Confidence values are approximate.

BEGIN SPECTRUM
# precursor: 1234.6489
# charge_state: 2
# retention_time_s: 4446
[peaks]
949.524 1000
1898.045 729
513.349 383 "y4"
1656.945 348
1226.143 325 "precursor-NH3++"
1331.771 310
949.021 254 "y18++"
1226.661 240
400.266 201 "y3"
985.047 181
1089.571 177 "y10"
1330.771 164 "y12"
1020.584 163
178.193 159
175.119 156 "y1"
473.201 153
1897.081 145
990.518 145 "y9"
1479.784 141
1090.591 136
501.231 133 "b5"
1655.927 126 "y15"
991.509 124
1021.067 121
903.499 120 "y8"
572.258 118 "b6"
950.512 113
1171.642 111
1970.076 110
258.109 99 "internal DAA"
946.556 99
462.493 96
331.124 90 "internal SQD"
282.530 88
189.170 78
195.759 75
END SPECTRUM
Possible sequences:
1) VSQDAAPGSPLDKLVSSTSDLPKR (prob. 0.90)
Formula: C105H178N30O38; Share of listed intensity explained: 35%; Taxon: Homo sapiens; Measured neutral mass: 2467.283 Da; Order taken from the database: V1-A5, P7-S9, P10-D12, K13-L14, S17-D20, P22-K23

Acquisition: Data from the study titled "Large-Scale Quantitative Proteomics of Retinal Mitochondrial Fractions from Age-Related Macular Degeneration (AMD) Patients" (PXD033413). Sample species: Homo sapiens. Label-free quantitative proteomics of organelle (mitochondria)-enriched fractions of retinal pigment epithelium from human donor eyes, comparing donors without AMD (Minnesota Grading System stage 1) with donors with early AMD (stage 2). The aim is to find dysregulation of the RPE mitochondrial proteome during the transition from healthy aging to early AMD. Digested with trypsin. Tandem mass spectra were obtained on Orbitrap Fusion Lumos.